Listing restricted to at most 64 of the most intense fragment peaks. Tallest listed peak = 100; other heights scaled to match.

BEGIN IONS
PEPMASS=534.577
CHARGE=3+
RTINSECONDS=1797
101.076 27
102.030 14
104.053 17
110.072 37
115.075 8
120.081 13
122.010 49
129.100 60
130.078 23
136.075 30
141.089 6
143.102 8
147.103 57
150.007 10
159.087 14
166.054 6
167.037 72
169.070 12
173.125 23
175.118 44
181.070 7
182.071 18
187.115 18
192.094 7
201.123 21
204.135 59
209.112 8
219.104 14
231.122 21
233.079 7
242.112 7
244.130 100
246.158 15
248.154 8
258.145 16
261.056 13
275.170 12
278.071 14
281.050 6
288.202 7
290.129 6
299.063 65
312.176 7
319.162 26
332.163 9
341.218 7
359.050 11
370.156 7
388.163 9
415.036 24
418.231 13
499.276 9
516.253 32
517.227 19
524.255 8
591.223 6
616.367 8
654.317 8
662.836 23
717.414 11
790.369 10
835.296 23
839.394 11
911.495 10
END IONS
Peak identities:
y2 +GK: 204.135
y3 +D: 319.162
y4 +V: 418.231
y6 +VV: 616.367
y7 +T: 717.414
y9 +GH: 911.495
y14++: 662.836
y14-NH3++: 654.317
a1: 122.010
H immonium: 110.072
Best match: C[+45.9877]QGGNNAGHTVVVDGK (prob. 0.90)
Molecular formula: C63H104N22O23S2; Calculated monoisotopic mass: 1600.7086 Da; Intensity explained: 19%; Backbone bonds with an ion: 7 of 15; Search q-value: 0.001; Precursor neutral mass: 1600.709 Da

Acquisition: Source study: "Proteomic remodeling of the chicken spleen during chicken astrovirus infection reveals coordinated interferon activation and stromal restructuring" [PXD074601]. Derived from Gallus gallus. Conditions of this sample: strain: specific-pathogen-free White Leghorn; material: spleen; time: 4 days post-infection. Peptides were generated by digestion with trypsin. Spectra were acquired on Q Exactive.